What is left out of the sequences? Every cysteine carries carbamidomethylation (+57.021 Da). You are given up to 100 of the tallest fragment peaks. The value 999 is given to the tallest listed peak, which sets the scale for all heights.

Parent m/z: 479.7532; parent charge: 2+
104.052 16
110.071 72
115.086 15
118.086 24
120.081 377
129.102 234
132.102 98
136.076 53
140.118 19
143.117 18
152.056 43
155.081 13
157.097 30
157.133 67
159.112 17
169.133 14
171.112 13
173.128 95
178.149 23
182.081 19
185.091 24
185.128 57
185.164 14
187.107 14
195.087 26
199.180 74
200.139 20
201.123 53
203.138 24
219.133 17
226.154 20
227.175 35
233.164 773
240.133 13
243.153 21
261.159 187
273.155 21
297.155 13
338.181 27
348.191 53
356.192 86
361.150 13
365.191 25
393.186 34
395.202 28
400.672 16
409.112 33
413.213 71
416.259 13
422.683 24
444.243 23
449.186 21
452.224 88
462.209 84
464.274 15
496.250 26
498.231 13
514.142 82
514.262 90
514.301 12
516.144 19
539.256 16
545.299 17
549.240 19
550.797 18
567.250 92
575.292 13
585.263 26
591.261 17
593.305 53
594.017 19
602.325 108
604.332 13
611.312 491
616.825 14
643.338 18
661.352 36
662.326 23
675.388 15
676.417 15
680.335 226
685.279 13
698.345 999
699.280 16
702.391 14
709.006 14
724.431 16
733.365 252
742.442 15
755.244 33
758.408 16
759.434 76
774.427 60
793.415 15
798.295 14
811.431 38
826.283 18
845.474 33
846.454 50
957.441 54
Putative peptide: FISPTGHSL, probability 99%
Formula: C44H67N11O13
Mass error: -0.1 ppm
Bond coverage: 8 of 8
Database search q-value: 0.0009
Assigned peaks: 132.102 (y1), 219.133 (y2), 356.192 (y3), 413.213 (y4), 514.262 (y5), 611.312 (y6), 698.345 (y7), 811.431 (y8), 261.159 (b2), 348.191 (b3), 201.123 (y2-18), 338.181 (y3-18), 395.202 (y4-18), 496.250 (y5-18), 593.305 (y6-18), 297.155 (y6-18^2), 680.335 (y7-18), 793.415 (y8-18), 233.164 (a2), 157.097 (int. SP-28), 185.091 (int. SP), 195.087 (int. GH), 393.186 (int. PTGH), 110.071 (immonium H), 120.081 (immonium F)

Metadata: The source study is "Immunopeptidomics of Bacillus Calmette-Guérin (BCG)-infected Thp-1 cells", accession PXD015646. Conditions of this sample: organism: Homo sapiens infected with Mycobacterium bovis BCG; strain: THP-1; material: macrophage-like cells (PMA-differentiated); treatment: infection with BCG-GFP; extract: HLA class I-bound peptides (W6/32 immunoprecipitation); fraction: pooled odd HPLC fractions. Enzyme: none (no digestion step). The data come from Orbitrap Fusion Lumos.